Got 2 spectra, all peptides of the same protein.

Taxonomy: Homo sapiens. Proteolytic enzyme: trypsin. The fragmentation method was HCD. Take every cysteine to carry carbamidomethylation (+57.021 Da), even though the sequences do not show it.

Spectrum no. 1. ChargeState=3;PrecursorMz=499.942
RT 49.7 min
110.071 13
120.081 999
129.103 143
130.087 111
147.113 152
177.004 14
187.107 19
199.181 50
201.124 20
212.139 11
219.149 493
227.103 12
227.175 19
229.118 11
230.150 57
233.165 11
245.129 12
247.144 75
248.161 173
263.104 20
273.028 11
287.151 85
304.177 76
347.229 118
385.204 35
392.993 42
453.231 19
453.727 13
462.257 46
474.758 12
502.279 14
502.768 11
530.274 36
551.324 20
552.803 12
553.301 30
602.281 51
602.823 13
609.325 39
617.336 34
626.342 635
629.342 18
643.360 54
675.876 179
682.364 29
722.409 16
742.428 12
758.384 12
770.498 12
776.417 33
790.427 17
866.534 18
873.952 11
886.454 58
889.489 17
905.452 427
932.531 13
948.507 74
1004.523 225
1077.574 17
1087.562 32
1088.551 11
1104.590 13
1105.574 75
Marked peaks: 120.081: imm. F, 129.103: y(1)-H2O, 130.087: y(1)-NH3, 147.113: y(1), 201.124: int. VT, 219.149: a(2), 227.103: int. PE, 230.150: y(2)-H2O, 247.144: b(2), 248.161: y(2), 263.104: int. FD, 304.177: int. FR, 347.229: y(3), 462.257: y(4), 474.758: y(8) 2+, 530.274: int. FRPE, 552.803: y(9) 2+, 602.281: int. PELFD, 609.325: y(5), 617.336: y(10)-H2O 2+, 626.342: y(10) 2+, 675.876: y(11) 2+, 722.409: y(6), 776.417: b(6), 889.489: b(7), 948.507: y(8)
Best candidate: FVFRPELFDVTK - 99%

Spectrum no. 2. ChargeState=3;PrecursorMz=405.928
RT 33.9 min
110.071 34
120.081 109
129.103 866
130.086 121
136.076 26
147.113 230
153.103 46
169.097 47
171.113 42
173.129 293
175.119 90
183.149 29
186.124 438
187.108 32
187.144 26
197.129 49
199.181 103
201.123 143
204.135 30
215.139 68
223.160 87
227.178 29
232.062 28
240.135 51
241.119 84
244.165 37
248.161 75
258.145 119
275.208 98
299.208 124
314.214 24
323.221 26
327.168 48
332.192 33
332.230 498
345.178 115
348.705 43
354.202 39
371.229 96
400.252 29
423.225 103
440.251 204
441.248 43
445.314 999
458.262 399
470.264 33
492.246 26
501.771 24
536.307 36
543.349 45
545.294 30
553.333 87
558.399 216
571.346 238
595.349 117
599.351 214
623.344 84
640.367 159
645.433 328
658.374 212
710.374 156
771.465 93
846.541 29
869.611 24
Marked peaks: 129.103: y(1)-H2O, 130.086: y(1)-NH3, 147.113: y(1), 171.113: int. IG, 173.129: int. IS-CO, 186.124: int. GK, 199.181: int. II-CO, 201.123: int. IS, 223.160: y(4) 2+, 227.178: int. II, 240.135: b(2)-H2O, 241.119: b(2)-NH3, 258.145: b(2), 275.208: y(2), 299.208: int. IGK, 314.214: y(6)-H2O 2+, 323.221: y(6) 2+, 332.230: y(3), 354.202: b(3)-NH3, 371.229: b(3), 400.252: precursor-NH3 3+, 440.251: b(4)-H2O, 445.314: y(4), 458.262: b(4), 543.349: a(5), 553.333: b(5)-H2O, 558.399: y(5), 571.346: b(5), 640.367: b(6)-H2O, 645.433: y(6), 658.374: b(6), 771.465: b(7)
Best candidate: KEISISIIGKK - 99%

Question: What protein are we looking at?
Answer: N(6)-adenine-specific methyltransferase METTL4 (METTL4, Q8N3J2).

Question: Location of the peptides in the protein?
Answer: FVFRPELFDVTK (86-97), KEISISIIGKK (123-133).

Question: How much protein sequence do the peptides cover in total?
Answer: 5% of the protein: 23 of 472 residues.